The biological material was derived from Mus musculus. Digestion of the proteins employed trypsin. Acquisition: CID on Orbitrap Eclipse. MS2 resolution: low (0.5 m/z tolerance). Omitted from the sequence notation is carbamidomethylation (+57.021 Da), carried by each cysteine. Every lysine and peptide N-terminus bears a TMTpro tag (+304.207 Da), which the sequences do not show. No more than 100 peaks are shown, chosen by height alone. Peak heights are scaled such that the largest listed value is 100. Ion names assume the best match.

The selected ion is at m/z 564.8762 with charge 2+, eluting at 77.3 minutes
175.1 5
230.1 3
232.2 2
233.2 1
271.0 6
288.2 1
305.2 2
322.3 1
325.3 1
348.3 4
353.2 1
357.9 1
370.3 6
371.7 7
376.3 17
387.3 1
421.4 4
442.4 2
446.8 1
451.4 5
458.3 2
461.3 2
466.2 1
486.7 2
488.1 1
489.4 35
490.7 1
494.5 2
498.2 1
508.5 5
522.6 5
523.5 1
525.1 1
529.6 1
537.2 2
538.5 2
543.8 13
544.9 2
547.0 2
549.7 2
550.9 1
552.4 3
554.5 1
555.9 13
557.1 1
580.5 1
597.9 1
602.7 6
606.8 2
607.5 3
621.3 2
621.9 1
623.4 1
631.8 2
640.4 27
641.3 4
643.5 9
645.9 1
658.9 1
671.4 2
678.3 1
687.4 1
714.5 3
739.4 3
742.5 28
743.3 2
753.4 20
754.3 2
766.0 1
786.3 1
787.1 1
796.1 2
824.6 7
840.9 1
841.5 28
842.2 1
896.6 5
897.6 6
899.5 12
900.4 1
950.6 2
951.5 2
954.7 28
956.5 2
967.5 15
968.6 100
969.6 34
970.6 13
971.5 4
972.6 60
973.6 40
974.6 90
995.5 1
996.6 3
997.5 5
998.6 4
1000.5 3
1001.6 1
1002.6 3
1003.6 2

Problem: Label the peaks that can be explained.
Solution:
* 489.4 = b2
* 954.7 = b7
* 841.5 = b6
* 742.5 = b5
* 640.4 = y6
* 753.4 = y7
* 376.3 = b1
* 555.9 = p-H2O++
* 643.5 = b4
* 370.3 = y3-NH3
* 175.1 = y1
* 348.3 = a1
* 641.3 = y6 13C
* 714.5 = a5
* 461.3 = a2
* 743.3 = b5 13C
* 754.3 = y7 13C

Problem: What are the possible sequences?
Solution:
#1 ALPGVVLR | 99%

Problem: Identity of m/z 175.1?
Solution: Peak m/z 175.1 -> y1: the last residue (R), charge 1+.

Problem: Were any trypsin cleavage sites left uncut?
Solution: None were missed.